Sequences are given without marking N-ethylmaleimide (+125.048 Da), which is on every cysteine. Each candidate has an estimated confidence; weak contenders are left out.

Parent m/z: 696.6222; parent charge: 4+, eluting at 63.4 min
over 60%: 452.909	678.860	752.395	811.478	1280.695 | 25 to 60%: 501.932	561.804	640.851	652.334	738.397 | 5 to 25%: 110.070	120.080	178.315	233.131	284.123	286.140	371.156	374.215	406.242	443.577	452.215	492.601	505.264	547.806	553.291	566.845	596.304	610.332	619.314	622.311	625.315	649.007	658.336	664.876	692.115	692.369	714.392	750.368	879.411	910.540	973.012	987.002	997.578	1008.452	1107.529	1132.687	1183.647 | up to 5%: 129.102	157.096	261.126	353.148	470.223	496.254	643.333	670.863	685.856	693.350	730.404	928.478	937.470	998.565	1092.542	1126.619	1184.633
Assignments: y3 +AQR (374.22) | y7 (811.48) | y7^2 (406.24) | y8 +V (910.54) | y9 +S (997.58) | y10 +E (1126.62) | y11 +G (1183.65) | y12 +P (1280.70) | y12^2 (640.85) | y13^2 +F (714.39) | b10^2 (505.26) | b11^2 +L (561.80) | b13^2 +PH (678.86) | b13^3 (452.91) | b14^2 +F (752.40) | b14^3 (501.93) | b16^3 +PG (553.29) | b17^3 +E (596.30) | b18^2 +S (937.47) | b18^3 (625.32) | b19^2 +V (987.00) | b19^3 (658.34) | b21^2 +PN (1092.54) | b10-18^2 (496.25) | precursor-18^4 (692.12) | precursor-17^4 (692.37) | int. PGE (284.12) | int. PGES (371.16) | int. PGESV (470.22) | imm H (110.07) | imm F (120.08)
Rank 1: RRAPETPGGSLPHFPGESVPNLIAQR, 90%
Formula: C122H195N39O36 | Error: -1.1 ppm | Bond coverage: 11 of 25 | Observed mass: 2782.460 Da | Order not fixed by the main ion series: R1-S10, P12-H13, P20-N21, A24-R26

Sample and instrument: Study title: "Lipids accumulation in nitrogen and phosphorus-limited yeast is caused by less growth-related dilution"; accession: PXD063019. Species listed for the study: Yarrowia lipolytica and Rhodotorula toruloides. The sample: strain: IFO0880; material: cells; method: label-free data-dependent acquisition, Orbitrap Fusion Lumos. Proteolysis: trypsin. MS/MS fragmentation: HCD.